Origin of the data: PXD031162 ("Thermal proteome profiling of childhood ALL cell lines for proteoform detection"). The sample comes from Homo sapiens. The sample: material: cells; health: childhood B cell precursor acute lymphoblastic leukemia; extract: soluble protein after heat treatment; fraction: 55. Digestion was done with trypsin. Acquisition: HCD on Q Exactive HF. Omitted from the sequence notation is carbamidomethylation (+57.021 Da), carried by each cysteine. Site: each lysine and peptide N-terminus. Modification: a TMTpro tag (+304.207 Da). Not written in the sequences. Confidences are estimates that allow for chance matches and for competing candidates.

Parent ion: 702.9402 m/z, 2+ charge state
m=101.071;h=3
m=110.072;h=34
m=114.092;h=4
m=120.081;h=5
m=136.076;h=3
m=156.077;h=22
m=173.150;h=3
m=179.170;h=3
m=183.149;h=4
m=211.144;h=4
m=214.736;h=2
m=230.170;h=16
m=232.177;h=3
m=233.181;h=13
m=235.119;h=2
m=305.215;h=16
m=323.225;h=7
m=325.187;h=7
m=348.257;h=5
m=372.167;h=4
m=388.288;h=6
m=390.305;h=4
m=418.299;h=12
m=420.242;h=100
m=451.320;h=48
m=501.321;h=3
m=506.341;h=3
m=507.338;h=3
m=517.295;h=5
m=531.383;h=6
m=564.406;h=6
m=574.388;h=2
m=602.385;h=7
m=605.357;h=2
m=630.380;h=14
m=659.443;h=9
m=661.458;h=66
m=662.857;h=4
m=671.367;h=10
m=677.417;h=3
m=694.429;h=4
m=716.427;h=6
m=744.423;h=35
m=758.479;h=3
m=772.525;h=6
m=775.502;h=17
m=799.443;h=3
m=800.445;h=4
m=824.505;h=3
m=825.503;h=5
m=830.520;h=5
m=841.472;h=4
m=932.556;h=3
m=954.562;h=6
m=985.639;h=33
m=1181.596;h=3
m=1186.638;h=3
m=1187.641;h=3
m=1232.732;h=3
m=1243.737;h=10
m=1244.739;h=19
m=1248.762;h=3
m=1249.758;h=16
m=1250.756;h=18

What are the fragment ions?
mz,ion
451.320,y1
564.406,y2
661.458,y3
775.502,y4
985.639,y6
420.242,b1
517.295,b2
630.380,b3
744.423,b4
841.472,b5
954.562,b6
758.479,y4-NH3
602.385,a3
716.427,a4
694.429,precursor-NH3 2+
183.149,int. PL-CO
211.144,int. PL
325.187,int. PLN
305.215,intact tag

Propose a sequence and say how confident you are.
DPLNPIK, secure

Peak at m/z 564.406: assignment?
mz=564.406; ion=y2; description=the last 2 residues (IK), charge 1+